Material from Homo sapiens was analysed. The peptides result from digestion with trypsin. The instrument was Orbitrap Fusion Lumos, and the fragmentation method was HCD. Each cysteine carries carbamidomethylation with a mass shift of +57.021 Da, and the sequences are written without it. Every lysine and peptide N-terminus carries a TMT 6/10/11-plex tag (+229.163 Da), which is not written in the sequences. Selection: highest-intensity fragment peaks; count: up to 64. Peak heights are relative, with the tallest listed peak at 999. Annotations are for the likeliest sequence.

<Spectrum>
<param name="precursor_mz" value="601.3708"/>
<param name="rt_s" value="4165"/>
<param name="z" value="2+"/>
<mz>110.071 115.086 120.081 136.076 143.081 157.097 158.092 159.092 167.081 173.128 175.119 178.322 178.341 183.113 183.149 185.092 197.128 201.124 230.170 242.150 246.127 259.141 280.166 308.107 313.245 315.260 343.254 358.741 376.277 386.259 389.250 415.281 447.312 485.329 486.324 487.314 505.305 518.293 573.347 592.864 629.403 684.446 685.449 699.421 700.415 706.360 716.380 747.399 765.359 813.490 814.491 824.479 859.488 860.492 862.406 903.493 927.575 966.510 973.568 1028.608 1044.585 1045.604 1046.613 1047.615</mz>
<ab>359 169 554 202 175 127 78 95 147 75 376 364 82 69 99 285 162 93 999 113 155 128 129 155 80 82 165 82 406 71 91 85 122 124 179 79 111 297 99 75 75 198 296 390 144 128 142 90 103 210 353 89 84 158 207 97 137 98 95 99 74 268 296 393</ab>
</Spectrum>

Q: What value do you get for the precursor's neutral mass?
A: 1200.727 Da, from (m/z − 1.00728) × 2.

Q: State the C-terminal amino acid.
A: R, that is, arginine.

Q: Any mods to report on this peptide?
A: Negative.

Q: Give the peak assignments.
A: y1-NH3 = 158.092, y1 = 175.119, intact tag = 230.170, y2-NH3 = 259.141, a1 = 315.260, b1 = 343.254, y3 = 389.250, y4 = 518.293, b4 = 684.446, b5 = 813.490, y7 = 859.488

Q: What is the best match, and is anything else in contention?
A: LLLDEITR
Reliability: 99%

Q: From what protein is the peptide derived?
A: E3 ubiquitin-protein ligase RNF213 (RNF213, Q63HN8), residues 2720 to 2727.